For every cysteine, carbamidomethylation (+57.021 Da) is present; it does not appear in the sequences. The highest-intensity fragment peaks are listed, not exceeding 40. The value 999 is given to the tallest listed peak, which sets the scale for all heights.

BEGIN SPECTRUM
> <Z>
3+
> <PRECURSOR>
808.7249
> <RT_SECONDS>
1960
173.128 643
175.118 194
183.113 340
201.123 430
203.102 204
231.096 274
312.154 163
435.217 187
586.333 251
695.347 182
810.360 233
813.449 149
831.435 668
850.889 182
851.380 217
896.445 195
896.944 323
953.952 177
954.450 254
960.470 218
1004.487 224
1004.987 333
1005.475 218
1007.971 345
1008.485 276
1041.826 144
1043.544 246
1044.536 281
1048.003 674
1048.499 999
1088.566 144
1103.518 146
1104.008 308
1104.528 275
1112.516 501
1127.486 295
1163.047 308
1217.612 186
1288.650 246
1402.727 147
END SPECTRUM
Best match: VTESTDFNELAEKEPWLNSSK 0.99
Chemical formula: C106H162N26O39
Theoretical neutral mass: 2423.1492 Da
Intensity explained: 69%
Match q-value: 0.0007
Termini: one end was not made by the enzyme
Order not shown by the fragments: F7-L10, P15-L17, N18-K21
Marked peaks:
mz,ion
1048.50,y18++ iso1
1048.00,y18++
831.44,y7
173.13,a2
1112.52,y19++
201.12,b2
183.11,b2-H2O
1004.99,y17++ iso1
896.94,y15++ iso1
1163.05,y20++
1104.01,y19-NH3++
231.10,int TE
954.45,y16++ iso1
1288.65,y11
1004.49,y17++
960.47,y8
203.10,int TE-CO
896.45,y15++
435.22,y4
1217.61,y10
953.95,y16++
312.15,b3-H2O
1103.52,y19-H2O++
1088.57,y9

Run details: This sample is of Nicotiana benthamiana origin. The sample: material: leaf; treatment: vehicle (DMSO). Digest: trypsin. Note that the data were acquired on Q Exactive with HCD fragmentation.